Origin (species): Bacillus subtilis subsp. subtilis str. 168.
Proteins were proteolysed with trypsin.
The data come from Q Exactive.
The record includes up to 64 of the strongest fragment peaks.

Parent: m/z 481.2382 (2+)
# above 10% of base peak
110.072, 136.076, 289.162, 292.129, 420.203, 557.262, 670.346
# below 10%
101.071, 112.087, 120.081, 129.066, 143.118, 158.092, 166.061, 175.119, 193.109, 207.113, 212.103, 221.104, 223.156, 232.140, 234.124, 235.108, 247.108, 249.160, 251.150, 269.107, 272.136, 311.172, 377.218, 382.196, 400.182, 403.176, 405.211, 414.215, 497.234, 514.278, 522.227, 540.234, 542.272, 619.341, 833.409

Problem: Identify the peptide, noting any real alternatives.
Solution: GAYLHMGGR
P(correct): 99%

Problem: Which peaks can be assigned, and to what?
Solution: 175.119 (y1); 232.140 (y2); 289.162 (y3); 420.203 (y4); 557.262 (y5); 670.346 (y6); 833.409 (y7); 129.066 (b2); 292.129 (b3); 405.211 (b4); 542.272 (b5); 158.092 (y1-NH3); 272.136 (y3-NH3); 403.176 (y4-NH3); 540.234 (y5-NH3); 101.071 (a2); 377.218 (a4); 514.278 (a5); 207.113 (internal-AY-CO); 223.156 (internal-LH-CO); 235.108 (internal-AY); 251.150 (internal-LH); 269.107 (internal-HM); 414.215 (internal-YLH); 110.072 (imm. H); 112.087 (imm. R-NH3); 136.076 (imm. Y)

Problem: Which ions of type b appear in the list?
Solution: b2, b3, b4 and b5.

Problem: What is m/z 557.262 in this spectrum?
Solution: m/z 557.262, ion y5, the last 5 residues (HMGGR), charge 1+.

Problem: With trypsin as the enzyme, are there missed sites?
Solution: The peptide contains none.